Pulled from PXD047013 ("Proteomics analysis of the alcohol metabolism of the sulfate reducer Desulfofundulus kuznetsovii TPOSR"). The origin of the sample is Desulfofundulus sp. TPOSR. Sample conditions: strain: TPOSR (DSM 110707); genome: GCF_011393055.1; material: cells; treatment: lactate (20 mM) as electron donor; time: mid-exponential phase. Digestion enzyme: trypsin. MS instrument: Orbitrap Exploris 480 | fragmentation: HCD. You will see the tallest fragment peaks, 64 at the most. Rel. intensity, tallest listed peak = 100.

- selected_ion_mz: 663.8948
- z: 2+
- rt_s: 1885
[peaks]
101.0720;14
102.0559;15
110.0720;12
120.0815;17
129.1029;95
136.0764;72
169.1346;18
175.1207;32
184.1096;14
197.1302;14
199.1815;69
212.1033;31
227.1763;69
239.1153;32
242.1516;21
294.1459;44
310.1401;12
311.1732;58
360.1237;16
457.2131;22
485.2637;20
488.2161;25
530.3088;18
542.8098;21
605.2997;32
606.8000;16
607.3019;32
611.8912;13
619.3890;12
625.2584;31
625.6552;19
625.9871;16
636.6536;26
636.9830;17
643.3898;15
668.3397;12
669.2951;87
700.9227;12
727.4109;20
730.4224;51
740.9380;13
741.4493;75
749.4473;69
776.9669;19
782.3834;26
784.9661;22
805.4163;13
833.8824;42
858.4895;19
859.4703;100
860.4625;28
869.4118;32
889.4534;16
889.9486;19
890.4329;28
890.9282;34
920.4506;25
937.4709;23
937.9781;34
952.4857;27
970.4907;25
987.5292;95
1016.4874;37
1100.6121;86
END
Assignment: LLIQESLNQLR
Confidence in the match: weak
Other candidates: LIIQESLNQLR [weak]
I/L variants: identical fragment masses.
Precursor neutral mass: 1325.775 Da
Marked peaks (first sequence): 101.0720: imm(Q); 102.0559: imm(E); 175.1207: y1; 199.1815: a2; 227.1763: b2; 485.2637: y8-H2O²⁺; 530.3088: y4; 643.3898: y5; 730.4224: y6; 859.4703: y7; 970.4907: y8-NH3; 987.5292: y8; 1100.6121: y9
Another precursor seems to contribute: NPVFSLPDM(ox)KY (2+), giving 212.1033: b2; 311.1732: b3; 457.2131: y3; 669.2951: y5; 782.3834: y6; 869.4118: y7; 1016.4874: y8